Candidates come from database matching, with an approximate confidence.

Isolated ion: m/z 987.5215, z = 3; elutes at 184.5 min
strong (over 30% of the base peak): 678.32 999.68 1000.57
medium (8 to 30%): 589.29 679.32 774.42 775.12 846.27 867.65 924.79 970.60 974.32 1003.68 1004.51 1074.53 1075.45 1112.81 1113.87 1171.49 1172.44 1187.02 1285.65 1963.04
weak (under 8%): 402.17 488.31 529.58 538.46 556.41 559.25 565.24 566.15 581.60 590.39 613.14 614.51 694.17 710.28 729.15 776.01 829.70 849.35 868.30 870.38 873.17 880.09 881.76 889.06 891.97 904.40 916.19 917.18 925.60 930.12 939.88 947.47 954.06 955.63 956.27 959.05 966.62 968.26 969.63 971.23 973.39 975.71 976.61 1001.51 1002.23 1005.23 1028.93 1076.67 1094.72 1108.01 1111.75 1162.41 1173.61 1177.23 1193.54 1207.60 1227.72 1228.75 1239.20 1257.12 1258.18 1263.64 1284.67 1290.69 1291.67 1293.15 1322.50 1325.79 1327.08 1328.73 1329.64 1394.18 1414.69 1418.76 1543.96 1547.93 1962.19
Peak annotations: b2 = 402.17; y4 = 488.31; b3 = 565.24; y5 = 589.29; y5 13C = 590.39; b4 = 678.32; b4 13C = 679.32; b12^2 = 774.42; b13^2 = 867.65; b6 = 904.40; b14^2 = 924.79; y17-H2O^2 = 970.60; y9 = 999.68; y9 13C = 1000.57; b7 = 1003.68; b7 13C = 1004.51; b8 = 1074.53; y10 = 1112.81; y10 13C = 1113.87; b19^2 = 1187.02; y11 = 1227.72; y11 13C = 1228.75; b10 = 1290.69; b10 13C = 1291.67; b11 = 1418.76; b12 = 1547.93
Candidates:
1) [TMT6plex]-ATYLPEVASEQEWDIPEAITSLLR (prob. 99%)
Mods: a TMT 6/10/11-plex tag on the N-terminus
Elemental formula: C131[13C]4H211N30[15N]O43
Theoretical neutral mass: 2959.5382 Da
Cleavages seen: 14 of 23
Organism: Paratrimastix pyriformis

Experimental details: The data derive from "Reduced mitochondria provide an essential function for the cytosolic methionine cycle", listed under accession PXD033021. Species sampled: Paratrimastix pyriformis. Sample details: material: cells; tmt channels: differential centrifugation subcellular fractions (LOPIT). Proteins were proteolysed with trypsin. Spectra from Orbitrap Fusion, fragmentation method CID. Expect fragment mass errors of up to 0.5 m/z.